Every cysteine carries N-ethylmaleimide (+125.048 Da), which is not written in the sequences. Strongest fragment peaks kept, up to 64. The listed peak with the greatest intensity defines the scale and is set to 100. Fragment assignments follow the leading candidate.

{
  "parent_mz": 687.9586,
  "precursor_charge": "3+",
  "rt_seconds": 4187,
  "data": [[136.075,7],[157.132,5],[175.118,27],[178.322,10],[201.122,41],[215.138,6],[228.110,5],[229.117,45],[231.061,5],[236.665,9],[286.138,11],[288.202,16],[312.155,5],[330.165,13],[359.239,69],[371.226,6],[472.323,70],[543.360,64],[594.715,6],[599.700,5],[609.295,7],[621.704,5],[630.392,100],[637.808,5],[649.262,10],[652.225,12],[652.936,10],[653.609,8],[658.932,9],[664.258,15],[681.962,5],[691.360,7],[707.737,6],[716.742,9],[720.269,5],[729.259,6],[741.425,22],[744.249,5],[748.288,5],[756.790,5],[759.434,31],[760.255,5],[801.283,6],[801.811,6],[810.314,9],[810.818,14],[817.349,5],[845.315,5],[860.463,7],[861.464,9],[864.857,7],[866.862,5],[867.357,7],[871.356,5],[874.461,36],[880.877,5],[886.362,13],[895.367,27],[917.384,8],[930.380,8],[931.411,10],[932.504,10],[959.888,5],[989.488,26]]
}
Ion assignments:
mz,ion
136.075,Imm-Y
175.118,y1
201.122,a2
215.138,TL internal
229.117,b2
231.061,DD internal
236.665,y4 2+
288.202,y2
312.155,b3-H2O
330.165,b3
359.239,y3
472.323,y4
543.360,y5
609.295,y11 2+
630.392,y6
637.808,y12 2+
681.962,p-H2O 3+
720.269,y13-NH3 2+
741.425,y7-H2O
759.434,y7
810.314,y14 2+
810.818,y14 2+ isotope
866.862,y15 2+
867.357,y15 2+ isotope
874.461,y8
917.384,y16 2+
989.488,y9
Shortlist:
* VETLYEGPMDDESAIAIR plus an iron(III) ion in place of three protons (+52.911 Da), site not determined - 0.90
Neutral mass: 2060.854 Da

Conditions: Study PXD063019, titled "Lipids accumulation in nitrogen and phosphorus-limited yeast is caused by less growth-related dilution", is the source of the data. Species in the dataset: Yarrowia lipolytica and Rhodotorula toruloides. The sample: strain: IFO0880; material: cells; method: label-free data-dependent acquisition, Orbitrap Fusion Lumos. Cleaved with trypsin. The spectra were recorded with HCD fragmentation.